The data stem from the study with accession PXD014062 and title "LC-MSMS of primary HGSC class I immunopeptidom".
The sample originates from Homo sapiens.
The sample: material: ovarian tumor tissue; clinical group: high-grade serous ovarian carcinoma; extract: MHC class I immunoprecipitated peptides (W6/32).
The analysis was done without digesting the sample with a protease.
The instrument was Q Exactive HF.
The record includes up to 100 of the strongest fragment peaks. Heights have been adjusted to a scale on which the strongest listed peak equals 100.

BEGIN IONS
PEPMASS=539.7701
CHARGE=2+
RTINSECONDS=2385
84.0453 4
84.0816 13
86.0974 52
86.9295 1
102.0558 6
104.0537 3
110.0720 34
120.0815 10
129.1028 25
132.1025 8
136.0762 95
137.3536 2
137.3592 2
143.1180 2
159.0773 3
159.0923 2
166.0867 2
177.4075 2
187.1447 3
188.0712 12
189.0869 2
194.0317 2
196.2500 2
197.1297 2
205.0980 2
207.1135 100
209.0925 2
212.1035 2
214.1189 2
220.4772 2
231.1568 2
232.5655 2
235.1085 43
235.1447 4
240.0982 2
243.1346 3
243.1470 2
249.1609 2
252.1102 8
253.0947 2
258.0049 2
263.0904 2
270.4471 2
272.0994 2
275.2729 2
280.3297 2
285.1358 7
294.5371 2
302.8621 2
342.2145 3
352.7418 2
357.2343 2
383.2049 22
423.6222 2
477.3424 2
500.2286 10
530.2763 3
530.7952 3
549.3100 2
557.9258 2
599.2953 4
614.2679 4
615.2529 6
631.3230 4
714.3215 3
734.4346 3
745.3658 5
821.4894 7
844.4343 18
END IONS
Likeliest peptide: AYVNTFHNI (prob. 0.99)
Formula: C50H71N13O14
Monoisotopic mass: 1077.5243 Da
Precursor error: +1.2 ppm
Share of listed intensity explained: 70%
Bonds covered: 6 of 8
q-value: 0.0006
Source protein: Battenin (CLN3, Q13286)
Measured neutral mass: 1077.526 Da
Fragment matches: a2 207.1135, imm. Y 136.0762, imm. L/I 86.0974, b2 235.1085, imm. H 110.0720, y3 383.2049, y7 844.4343, internal NTFH 500.2286, imm. F 120.0815, internal HN 252.1102, y1 132.1025, internal FH 285.1358, y6 745.3658, y5 631.3230, y4 530.2763, internal VN 214.1189